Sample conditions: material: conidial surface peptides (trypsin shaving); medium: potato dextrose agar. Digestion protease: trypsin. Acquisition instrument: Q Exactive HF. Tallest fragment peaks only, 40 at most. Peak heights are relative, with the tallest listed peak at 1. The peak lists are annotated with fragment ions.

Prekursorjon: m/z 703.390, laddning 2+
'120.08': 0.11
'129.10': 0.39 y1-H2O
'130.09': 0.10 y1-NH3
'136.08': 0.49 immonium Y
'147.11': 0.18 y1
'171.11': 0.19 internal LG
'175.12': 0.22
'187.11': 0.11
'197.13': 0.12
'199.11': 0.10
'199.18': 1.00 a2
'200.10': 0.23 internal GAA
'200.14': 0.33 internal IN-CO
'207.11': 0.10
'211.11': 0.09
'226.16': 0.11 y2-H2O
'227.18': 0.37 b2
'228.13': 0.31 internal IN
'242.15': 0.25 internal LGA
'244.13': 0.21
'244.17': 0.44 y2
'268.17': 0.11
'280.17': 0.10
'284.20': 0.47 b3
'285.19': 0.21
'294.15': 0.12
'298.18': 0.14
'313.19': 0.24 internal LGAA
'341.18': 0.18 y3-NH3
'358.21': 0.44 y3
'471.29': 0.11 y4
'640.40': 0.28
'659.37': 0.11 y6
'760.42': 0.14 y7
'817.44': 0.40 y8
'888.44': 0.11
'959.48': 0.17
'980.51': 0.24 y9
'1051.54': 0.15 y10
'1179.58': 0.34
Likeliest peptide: LLGAAYGTSTINPK
Chance of being right: 0.99
Molecular formula: C63H104N16O20; Calculated monoisotopic mass: 1404.7613 Da; Neutral mass: 1404.765 Da